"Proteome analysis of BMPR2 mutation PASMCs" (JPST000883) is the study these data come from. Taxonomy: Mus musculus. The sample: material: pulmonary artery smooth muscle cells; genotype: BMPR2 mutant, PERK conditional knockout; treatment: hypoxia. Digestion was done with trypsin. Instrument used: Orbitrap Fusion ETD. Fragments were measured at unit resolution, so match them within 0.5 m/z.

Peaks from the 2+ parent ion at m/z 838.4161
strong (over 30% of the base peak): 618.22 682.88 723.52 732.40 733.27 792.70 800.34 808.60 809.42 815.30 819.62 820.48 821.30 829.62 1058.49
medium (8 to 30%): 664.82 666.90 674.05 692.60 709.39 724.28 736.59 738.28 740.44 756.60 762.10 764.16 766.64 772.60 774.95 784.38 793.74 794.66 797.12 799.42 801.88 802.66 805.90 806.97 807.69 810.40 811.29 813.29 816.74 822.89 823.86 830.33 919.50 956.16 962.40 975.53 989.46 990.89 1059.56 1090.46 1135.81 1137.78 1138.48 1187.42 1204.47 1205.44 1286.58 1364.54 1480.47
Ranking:
* VIVC[Carbamidomethyl]NTKQDNNWGK - confident, 99%
Modifications: carbamidomethylation on C4; Chemical formula: C71H114N22O23S; Theoretical neutral mass: 1674.8148 Da; Explained intensity: 28%; Cleavages seen: 8 of 13; Organism: Mus musculus; Order taken from the database: V1-I2, Q8-D9, W12-K14
Identified fragments: 618.22: y5, 989.46: y8, 1090.46: y9, 1204.47: y10, 1364.54: y11, 682.88: y11++, 732.40: y12++, 815.30: b7, 1058.49: b9, 1286.58: b11, 829.62: p-H2O++, 1059.56: b9 isotope, 1205.44: y10 isotope